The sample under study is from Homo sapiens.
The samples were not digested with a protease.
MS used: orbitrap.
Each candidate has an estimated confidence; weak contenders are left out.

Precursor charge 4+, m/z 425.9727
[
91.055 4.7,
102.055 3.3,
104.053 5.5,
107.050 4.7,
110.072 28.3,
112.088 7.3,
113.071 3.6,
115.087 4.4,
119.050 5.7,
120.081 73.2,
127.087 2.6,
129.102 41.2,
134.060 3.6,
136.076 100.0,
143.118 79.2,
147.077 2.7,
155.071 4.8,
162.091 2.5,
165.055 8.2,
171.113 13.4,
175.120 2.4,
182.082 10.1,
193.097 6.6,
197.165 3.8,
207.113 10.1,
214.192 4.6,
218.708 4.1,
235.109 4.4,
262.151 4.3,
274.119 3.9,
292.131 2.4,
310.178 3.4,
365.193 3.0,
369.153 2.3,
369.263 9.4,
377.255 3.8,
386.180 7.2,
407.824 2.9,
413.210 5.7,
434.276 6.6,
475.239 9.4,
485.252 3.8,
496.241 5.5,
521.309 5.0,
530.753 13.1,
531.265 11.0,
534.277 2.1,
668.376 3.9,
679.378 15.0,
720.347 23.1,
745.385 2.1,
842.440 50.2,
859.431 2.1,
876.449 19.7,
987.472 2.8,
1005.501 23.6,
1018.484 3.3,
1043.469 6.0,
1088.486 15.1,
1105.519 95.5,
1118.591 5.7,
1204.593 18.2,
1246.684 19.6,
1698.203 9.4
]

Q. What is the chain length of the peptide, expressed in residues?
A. The peptide is 14 residues long.

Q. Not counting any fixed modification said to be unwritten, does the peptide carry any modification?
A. None.

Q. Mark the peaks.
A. y1 +Y 182.082; y6 745.385; y7 +P 842.440; y8 +Y 1005.501; y9 +I 1118.591; y10 +K 1246.684; b2 +FS 235.109; b3 +G 292.131; b7 859.431; y4-NH3 534.277; y7-NH3 2+ 413.210; b3-H2O 274.119; a2 207.113; Imm-H 110.072; Imm-R-NH3 112.088; Imm-F 120.081; Imm-Y 136.076

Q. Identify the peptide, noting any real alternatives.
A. FSGYKIYPGHGRRY (99%)

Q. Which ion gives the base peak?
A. The identity of the m/z 136.076 peak is Imm-Y: the immonium ion of tyrosine.

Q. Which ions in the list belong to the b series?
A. b2, b3 and b7.

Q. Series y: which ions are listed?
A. y1, y6, y7, y8, y9 and y10.

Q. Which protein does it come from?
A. Large ribosomal subunit protein eL24 (RPL24, P83731), residues 8 to 21.